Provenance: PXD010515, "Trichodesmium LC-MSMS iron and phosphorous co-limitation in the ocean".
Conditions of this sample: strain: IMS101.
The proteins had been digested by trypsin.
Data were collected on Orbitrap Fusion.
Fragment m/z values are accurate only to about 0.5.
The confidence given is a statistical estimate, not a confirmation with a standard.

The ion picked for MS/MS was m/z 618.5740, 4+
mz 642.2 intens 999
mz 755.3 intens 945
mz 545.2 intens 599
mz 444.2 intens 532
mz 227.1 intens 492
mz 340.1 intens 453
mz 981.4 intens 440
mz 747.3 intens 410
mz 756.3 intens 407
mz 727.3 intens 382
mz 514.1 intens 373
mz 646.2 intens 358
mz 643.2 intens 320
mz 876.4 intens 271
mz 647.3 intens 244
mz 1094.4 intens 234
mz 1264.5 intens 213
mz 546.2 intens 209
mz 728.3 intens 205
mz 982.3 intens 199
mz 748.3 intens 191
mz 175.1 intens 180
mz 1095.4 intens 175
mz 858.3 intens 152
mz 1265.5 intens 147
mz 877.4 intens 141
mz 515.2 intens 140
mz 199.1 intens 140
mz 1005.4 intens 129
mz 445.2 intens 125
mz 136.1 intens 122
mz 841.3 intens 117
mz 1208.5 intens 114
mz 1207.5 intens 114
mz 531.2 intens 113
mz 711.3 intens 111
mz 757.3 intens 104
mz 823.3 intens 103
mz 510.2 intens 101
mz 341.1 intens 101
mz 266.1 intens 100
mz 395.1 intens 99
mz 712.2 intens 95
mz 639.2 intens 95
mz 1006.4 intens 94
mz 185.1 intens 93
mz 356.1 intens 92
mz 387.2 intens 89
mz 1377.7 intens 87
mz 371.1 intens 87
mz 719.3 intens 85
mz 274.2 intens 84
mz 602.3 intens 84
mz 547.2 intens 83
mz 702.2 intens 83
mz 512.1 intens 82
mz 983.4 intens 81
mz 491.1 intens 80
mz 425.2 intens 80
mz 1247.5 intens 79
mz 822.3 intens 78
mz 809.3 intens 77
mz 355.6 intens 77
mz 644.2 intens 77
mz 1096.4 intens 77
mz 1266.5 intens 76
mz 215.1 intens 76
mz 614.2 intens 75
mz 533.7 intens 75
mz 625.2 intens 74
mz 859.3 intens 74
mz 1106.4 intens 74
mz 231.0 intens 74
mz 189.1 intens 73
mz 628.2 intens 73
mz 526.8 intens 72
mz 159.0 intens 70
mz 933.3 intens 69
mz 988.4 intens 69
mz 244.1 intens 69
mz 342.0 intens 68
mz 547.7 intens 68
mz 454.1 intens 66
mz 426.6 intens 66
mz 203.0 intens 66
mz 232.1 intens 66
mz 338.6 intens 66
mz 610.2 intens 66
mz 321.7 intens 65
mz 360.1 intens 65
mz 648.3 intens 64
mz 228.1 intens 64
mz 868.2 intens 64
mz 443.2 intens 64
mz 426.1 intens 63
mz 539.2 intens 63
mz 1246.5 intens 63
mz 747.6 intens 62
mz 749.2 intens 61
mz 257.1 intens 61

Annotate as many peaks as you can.
ion	m/z
b2++	136.1
y1	175.1
y2-NH3	257.1
y2	274.2
b5++	321.7
a3	371.1
y3	387.2
b7++	426.6
y4	444.2
y4 iso1	445.2
b8++	491.1
b4	514.1
b4 iso1	515.2
y5	545.2
y5 iso1	546.2
b9++	547.7
b5-NH3	625.2
y6-H2O	628.2
b5	642.2
b5 iso1	643.2
y6	646.2
a6	727.3
y7	747.3
b6	755.3
b6 iso1	756.3
y8	876.4
y8 iso1	877.4
b8	981.4
b8 iso1	982.3
y9-NH3	988.4
y9	1005.4
y9 iso1	1006.4
b9	1094.4
b9 iso1	1095.4
y10	1106.4
y11 or b10	1207.5
y12 or b11	1264.5
y13	1377.7

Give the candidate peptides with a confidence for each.
* NRQDQLPELIGTTEETTTGIVR: almost certain, 99%

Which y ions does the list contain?
y1, y2, y3, y4, y5, y6, y7, y8, y9, y10 and y13.

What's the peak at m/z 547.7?
The ion observed at m/z 547.7 is b9++. It represents the first 9 residues (NRQDQLPEL), charge 2+.

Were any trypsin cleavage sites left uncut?
1, C-terminal to R2.